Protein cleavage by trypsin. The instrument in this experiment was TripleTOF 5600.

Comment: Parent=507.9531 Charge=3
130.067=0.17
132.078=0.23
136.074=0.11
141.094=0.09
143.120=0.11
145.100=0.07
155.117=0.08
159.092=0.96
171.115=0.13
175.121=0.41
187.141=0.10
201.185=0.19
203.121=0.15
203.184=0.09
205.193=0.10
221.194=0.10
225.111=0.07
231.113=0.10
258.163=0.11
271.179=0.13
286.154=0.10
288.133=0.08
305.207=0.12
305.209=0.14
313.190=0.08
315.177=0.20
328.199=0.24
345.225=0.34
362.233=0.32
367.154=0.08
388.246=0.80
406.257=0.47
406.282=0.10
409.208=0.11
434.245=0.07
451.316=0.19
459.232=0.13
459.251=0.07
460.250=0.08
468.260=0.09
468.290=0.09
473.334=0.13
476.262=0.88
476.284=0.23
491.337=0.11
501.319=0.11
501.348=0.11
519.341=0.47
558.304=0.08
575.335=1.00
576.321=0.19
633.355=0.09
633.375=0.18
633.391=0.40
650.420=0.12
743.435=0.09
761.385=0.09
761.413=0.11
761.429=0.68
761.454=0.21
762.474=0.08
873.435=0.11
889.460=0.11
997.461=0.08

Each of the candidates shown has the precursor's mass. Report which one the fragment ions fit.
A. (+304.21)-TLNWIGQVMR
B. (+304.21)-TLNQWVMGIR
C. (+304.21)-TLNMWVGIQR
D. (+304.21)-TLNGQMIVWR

The answer is (+304.21)-TLNQWVMGIR, option B. Matched b and y ions by option: 6 for A, 10 for B, 5 for C and 5 for D.

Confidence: secure, 99%
Peak assignments: y5 575.335; Imm-W 159.092; y4 476.262; prec++ 761.429; b1 406.257; b2 519.341; y1 175.121; b3 633.391; y3 345.225; y3-NH3 328.199; b4 761.454; y4-NH3 459.232; y2-NH3 271.179; y6 761.413; y7 889.460; internal WV-CO 258.163; internal WV 286.154; b4-H2O 743.435; y5-NH3 558.304